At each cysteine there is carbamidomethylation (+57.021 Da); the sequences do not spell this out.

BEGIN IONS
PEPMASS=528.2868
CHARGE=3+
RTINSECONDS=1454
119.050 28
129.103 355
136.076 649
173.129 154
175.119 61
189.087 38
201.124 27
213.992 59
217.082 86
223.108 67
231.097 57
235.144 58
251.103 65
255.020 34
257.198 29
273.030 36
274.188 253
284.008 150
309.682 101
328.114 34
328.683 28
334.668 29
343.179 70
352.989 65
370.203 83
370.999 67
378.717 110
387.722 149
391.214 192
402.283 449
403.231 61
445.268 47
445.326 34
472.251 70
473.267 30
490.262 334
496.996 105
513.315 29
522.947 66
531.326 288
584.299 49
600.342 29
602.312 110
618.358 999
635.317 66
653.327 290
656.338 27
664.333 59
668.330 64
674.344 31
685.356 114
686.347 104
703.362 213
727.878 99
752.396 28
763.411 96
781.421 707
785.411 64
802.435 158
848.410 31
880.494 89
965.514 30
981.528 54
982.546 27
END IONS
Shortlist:
1. KKDTETVYSEVRK	0.99
Chemical formula: C68H115N19O24
Precursor mass error: +1.5 ppm
Intensity explained: 68%
Bond coverage: 9 of 12
Source protein: Platelet endothelial cell adhesion molecule (PECAM1, P16284)
Protein's organism: Homo sapiens
Residues whose order the peaks leave open: D3-T4, V11-K13
Peak annotations: 129.10 -> b2++, 136.08 -> imm. Y, 173.13 -> int(TV-CO), 189.09 -> int(DT-CO), 201.12 -> int(TV), 217.08 -> int(DT), 223.11 -> int(YS-CO), 231.10 -> int(TE), 251.10 -> int(YS), 257.20 -> b2, 309.68 -> y5++, 343.18 -> b6-H2O++, 391.21 -> y6++, 402.28 -> y3, 472.25 -> int(SEVR), 473.27 -> b4, 513.32 -> y4-H2O, 531.33 -> y4, 584.30 -> b5-H2O, 600.34 -> y5-H2O, 602.31 -> b5, 618.36 -> y5, 685.36 -> b6-H2O, 703.36 -> b6, 727.88 -> y12++, 763.41 -> y6-H2O, 781.42 -> y6, 785.41 -> b7-NH3, 802.44 -> b7, 880.49 -> y7, 981.53 -> y8

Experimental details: Taxon: Homo sapiens. Fragmentation technique: HCD.